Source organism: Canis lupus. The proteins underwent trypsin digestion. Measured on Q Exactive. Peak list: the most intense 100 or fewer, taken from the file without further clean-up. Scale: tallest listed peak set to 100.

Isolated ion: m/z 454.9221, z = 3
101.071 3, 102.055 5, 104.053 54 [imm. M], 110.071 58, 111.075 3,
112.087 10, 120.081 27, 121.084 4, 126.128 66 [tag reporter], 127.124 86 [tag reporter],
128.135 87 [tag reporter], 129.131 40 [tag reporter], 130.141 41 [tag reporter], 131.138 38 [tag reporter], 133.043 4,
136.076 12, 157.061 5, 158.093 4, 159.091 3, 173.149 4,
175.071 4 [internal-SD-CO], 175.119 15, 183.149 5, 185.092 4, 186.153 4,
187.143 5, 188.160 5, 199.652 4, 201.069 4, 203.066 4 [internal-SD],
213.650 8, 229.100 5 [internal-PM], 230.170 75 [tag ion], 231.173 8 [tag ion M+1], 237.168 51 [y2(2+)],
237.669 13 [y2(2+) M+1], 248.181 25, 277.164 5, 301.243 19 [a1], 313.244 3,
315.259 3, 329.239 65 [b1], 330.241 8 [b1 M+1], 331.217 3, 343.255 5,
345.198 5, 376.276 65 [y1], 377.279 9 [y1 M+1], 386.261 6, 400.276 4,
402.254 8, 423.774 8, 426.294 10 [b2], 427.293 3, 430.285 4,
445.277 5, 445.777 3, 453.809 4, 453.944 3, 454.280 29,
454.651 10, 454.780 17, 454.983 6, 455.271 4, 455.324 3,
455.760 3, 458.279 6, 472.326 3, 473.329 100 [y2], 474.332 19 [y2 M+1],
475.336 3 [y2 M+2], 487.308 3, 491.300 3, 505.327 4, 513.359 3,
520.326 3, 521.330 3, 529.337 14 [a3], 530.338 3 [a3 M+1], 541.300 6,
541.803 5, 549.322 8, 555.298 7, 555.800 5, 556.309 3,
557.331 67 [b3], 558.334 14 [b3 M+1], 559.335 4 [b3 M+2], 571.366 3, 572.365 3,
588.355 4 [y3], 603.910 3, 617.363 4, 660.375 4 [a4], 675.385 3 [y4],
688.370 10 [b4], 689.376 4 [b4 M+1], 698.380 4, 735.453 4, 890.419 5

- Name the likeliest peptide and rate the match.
  [TMT6plex]-VPMMSDPK[TMT6plex]
Assignment confidence: very strong, 99%

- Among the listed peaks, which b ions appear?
  b1, b2, b3 and b4.

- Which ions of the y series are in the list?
  y1, y2, y3 and y4.

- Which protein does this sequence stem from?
  Serpin family F member 1 (SERPINF1, A0A8C0PWC9), residues 241 to 248.

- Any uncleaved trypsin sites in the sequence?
  None present.